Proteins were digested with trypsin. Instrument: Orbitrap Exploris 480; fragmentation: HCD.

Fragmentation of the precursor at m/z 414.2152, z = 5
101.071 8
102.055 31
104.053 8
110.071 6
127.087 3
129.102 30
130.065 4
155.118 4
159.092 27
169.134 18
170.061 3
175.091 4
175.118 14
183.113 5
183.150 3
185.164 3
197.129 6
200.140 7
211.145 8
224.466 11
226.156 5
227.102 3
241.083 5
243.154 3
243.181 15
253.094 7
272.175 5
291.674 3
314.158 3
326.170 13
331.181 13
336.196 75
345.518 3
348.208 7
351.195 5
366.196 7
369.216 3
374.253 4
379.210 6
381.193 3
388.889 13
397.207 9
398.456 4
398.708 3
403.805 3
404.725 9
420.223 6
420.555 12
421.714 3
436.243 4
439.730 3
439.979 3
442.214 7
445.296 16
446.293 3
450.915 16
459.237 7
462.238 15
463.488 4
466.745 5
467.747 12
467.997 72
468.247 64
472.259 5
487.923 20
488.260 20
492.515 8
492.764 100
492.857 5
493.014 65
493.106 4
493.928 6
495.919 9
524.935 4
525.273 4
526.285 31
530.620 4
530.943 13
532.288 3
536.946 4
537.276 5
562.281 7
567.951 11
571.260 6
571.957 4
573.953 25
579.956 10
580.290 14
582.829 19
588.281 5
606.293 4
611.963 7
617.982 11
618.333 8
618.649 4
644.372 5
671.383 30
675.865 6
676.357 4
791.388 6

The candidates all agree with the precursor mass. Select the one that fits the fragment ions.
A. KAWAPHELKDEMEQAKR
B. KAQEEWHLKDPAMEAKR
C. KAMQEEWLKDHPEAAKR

Choice C, KAMQEEWLKDHPEAAKR. Ion types: b and y; matched: 3 for A, 4 for B and 19 for C.

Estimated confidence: secure, 99%
Fragment assignments:
101.071 Imm-Q
102.055 Imm-E
104.053 Imm-M
110.071 Imm-H
159.092 Imm-W
175.118 y(1)
183.113 b(2)-17
200.140 b(2)
224.466 y(6)^3
314.158 b(3)-17
331.181 b(3)
336.196 y(6)^2
351.195 y(9)^3
374.253 y(3)
388.889 y(10)^3
404.725 y(7)^2
442.214 b(4)-17
450.915 y(11)^3
459.237 b(4)
462.238 y(8)^2
493.928 y(12)^3
526.285 y(9)^2
536.946 y(13)^3
537.276 y(13)^3+i
571.260 b(5)-17
582.829 y(10)^2
588.281 b(5)
671.383 y(6)
675.865 y(11)^2